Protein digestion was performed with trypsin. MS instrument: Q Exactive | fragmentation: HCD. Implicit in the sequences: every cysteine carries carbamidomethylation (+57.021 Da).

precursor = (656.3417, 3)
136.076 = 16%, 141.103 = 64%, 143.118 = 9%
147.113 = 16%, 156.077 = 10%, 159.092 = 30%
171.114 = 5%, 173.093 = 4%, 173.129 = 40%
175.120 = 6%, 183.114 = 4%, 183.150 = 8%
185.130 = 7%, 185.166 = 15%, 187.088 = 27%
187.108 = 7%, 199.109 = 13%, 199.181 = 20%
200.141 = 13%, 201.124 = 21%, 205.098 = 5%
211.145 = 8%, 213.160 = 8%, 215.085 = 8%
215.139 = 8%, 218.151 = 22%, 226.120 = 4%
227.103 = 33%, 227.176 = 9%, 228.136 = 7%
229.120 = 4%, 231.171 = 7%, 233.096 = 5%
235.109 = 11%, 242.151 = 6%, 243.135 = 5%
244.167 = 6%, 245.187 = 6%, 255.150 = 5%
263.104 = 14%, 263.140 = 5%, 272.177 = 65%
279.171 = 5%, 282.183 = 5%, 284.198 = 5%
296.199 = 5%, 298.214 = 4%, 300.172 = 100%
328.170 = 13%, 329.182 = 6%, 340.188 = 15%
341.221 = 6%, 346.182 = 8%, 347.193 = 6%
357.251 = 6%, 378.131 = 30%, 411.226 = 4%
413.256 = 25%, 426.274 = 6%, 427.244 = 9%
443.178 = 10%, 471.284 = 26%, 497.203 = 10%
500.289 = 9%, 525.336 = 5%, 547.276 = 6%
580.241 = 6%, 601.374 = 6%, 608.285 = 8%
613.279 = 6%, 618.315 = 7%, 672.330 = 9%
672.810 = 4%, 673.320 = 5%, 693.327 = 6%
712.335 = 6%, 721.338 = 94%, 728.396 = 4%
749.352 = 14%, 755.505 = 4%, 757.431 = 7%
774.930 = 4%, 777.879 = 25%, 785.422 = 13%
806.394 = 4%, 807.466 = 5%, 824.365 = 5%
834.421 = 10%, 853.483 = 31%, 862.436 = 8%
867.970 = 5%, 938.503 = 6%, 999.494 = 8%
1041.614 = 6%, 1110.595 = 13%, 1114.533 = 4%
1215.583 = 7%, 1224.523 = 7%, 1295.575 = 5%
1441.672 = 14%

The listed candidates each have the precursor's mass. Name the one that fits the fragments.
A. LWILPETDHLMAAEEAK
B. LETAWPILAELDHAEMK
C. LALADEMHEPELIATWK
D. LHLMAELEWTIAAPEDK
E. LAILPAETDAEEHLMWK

The answer is A.

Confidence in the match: 99%
Ions assigned:
y1	147.113
y2	218.151
y3	347.193
y5	547.276
y6	618.315
y7	749.352
y8	862.436
y9	999.494
y10	1114.533
y11++	608.285
y12++	672.810
y13	1441.672
y13++	721.338
y14++	777.879
y15++	834.421
b2	300.172
b3	413.256
b7	853.483
y2-H2O	200.141
y2-NH3	201.124
y3-H2O	329.182
y13-H2O++	712.335
a2	272.177
int LP-CO	183.150
int PE-CO	199.109
int IL-CO	199.181
int LP	211.145
int PE	227.103
int IL	227.176
int LPE	340.188
int PETD	443.178
int PETDH	580.241
int PETDHL	693.327
imm. W	159.092